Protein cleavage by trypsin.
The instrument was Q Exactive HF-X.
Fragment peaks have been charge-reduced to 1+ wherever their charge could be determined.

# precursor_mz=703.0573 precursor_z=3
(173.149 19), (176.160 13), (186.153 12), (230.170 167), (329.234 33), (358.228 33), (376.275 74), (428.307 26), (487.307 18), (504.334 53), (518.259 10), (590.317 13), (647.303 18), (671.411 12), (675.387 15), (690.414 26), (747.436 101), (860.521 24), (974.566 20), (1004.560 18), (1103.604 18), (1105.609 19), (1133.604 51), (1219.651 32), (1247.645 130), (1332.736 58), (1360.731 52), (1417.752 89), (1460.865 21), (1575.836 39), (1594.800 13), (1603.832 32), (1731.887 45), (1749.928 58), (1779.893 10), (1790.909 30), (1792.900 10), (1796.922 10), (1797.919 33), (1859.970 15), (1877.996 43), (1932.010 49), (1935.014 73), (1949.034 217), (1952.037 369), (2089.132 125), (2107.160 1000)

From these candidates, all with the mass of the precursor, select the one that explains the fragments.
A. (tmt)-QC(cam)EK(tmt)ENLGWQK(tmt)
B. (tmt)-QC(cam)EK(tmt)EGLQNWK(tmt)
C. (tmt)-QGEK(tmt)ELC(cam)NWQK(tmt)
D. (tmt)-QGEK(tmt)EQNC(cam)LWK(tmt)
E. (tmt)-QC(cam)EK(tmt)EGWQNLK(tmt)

It's A: (tmt)-QC(cam)EK(tmt)ENLGWQK(tmt). Matched b and y fragment ions: 19 for A, 11 for B, 8 for C, 4 for D and 11 for E.

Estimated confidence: 99%
Matched peaks: 376.275 [y1]; 504.334 [y2]; 690.414 [y3]; 747.436 [y4]; 860.521 [y5]; 974.566 [y6]; 1103.604 [y7]; 1460.865 [y8]; 1749.928 [y10]; 358.228 [b1]; 518.259 [b2]; 647.303 [b3]; 1004.560 [b4]; 1133.604 [b5]; 1247.645 [b6]; 1360.731 [b7]; 1417.752 [b8]; 1603.832 [b9]; 1731.887 [b10]; 487.307 [y2-NH3]; 1105.609 [a5]; 1219.651 [a6]; 1332.736 [a7]; 1575.836 [a9]; 2107.160 [precursor]; 230.170 [intact tag]